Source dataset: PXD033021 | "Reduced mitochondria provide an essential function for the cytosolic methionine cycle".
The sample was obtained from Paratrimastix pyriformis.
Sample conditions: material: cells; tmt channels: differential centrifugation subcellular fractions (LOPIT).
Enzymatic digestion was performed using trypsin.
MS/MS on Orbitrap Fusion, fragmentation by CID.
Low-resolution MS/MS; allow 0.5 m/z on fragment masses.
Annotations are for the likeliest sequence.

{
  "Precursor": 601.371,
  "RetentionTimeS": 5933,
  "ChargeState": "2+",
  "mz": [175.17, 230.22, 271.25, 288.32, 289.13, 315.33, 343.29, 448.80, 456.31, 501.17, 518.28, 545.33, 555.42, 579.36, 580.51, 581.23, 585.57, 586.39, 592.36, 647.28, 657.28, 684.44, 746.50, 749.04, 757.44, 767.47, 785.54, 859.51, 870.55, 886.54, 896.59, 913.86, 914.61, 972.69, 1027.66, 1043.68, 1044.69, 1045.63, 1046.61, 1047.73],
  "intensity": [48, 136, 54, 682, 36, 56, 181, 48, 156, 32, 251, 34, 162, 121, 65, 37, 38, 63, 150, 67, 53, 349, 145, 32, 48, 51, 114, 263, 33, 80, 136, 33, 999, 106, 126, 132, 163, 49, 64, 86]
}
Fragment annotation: y1 +R (175.17) | y2 +L (288.32) | y4 +TE (518.28) | y5 +E (647.28) | y6 +V (746.50) | y7 +L (859.51) | b1 +[+229.1629]-L (343.29) | b2 +L (456.31) | b3 +V (555.42) | b4 +E (684.44) | b5 +T (785.54) | b6 +E (914.61) | b7 +L (1027.66) | y2-NH3 (271.25) | b5-H2O (767.47) | b6-H2O (896.59) | a1 (315.33) | a5 (757.44) | a6 (886.54) | precursor-H2O(2+) (592.36)
Top hit: [+229.1629]-LLVETELR
Reliability: confident, 99%
PTMs: a TMT 6/10/11-plex tag on the N-terminus | Chemical formula: C51[13C]4H97N12[15N]O16 | Monoisotopic mass: 1200.7281 Da | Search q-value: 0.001 | Taxon: Paratrimastix pyriformis